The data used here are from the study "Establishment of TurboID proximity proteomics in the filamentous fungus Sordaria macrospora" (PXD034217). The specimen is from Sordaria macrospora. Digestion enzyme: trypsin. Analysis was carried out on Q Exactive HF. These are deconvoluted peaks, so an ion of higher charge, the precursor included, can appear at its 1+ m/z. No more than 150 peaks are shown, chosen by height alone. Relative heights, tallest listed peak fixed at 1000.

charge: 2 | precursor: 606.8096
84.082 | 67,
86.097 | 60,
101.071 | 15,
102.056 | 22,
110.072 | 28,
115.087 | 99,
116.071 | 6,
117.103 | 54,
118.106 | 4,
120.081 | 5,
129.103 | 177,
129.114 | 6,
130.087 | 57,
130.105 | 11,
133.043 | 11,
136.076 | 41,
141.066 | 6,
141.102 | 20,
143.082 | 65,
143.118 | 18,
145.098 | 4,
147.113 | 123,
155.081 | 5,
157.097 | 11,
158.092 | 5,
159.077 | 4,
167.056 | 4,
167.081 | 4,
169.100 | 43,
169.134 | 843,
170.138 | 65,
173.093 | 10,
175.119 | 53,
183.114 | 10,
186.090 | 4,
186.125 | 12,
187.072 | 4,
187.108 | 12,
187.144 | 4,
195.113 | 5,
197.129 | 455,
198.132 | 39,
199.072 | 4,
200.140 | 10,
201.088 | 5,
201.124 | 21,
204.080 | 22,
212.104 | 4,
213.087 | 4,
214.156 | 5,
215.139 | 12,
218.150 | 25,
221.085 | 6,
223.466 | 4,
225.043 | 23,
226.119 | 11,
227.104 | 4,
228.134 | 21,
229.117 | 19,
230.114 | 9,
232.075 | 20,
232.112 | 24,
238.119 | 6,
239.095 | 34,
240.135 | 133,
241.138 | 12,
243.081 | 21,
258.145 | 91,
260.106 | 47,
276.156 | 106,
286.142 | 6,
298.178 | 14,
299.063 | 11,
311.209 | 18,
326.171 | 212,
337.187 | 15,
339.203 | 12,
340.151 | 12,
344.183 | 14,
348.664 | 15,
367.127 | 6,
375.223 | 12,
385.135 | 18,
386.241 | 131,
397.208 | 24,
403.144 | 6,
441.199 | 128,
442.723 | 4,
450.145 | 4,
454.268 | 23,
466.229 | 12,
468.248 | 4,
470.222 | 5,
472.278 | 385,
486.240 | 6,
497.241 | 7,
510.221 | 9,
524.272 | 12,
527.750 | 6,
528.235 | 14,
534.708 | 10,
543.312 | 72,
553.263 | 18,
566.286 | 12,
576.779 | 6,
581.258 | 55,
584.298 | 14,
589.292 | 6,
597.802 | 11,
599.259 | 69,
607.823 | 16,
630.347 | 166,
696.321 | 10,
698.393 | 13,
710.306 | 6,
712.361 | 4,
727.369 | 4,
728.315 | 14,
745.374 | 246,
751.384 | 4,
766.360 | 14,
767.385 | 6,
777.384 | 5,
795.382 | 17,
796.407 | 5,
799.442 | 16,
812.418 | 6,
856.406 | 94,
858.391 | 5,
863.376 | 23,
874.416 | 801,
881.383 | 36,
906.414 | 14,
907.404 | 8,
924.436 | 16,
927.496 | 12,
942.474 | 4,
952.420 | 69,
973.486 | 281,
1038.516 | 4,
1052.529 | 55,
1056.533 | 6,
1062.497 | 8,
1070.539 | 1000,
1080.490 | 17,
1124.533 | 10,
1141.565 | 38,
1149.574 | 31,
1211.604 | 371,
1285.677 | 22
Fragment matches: 147.11 y1, 276.16 y2, 375.22 y3, 472.28 y4, 543.31 y5, 630.35 y6, 745.37 y7, 874.42 y8, 973.49 y9, 1070.54 y10, 143.08 b2, 240.14 b3, 339.20 b4, 468.25 b5, 129.10 y1-H2O, 130.09 y1-NH3, 258.15 y2-H2O, 454.27 y4-H2O, 727.37 y7-H2O, 856.41 y8-H2O, 1052.53 y10-H2O, 115.09 a2, 311.21 a4, 597.80 precursor-H2O++, 141.07 int(SA-H2O), 159.08 int(SA), 169.13 int(PV-CO), 197.13 int(PV), 201.12 int(VE-CO), 229.12 int(VE), 326.17 int(PVE), 397.21 int(APVE), 403.14 int(EDSA), 441.20 int(PVED), 528.24 int(PVEDS), 84.08 immonium K-NH3, 102.06 immonium E, 130.11 y1-H2O isotope, 170.14 int(PV-CO) isotope, 198.13 int(PV) isotope, 241.14 b3 isotope
Top candidate: AAPVEDSAPVEK (99%)
Formula: C52H85N13O20
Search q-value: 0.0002
Observed mass: 1211.605 Da